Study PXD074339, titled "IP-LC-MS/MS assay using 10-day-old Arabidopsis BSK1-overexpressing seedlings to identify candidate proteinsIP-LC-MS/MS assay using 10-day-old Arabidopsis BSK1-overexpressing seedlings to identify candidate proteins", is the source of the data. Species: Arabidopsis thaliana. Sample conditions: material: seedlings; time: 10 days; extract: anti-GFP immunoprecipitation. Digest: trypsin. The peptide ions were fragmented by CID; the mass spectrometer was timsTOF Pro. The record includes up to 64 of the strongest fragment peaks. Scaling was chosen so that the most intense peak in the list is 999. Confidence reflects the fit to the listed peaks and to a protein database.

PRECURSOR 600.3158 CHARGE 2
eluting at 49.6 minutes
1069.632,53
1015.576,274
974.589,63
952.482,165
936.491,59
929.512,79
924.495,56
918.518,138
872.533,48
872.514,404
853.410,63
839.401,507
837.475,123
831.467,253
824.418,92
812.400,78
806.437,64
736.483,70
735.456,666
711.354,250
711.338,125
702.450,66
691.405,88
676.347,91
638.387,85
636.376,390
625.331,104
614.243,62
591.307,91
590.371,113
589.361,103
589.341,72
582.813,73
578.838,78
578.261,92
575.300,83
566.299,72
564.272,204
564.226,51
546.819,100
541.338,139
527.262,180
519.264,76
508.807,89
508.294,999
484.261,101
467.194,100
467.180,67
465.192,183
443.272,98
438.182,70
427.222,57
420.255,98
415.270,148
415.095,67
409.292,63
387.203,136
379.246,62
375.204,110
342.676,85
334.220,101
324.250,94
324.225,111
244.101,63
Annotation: y6 735.456 | b7 839.401 | y7 872.514 | y5 636.376 | b5 564.272 | b4 465.192 | b9++ 527.262 | b8 952.482 | b6 711.338 | internal VFQ 375.204 | precursor-H2O++ 591.307
Best candidate: C[Pyro-carbamidomethyl]ALHVFQLTK
Certainty: leaning, 70%
Observed mass: 1198.617 Da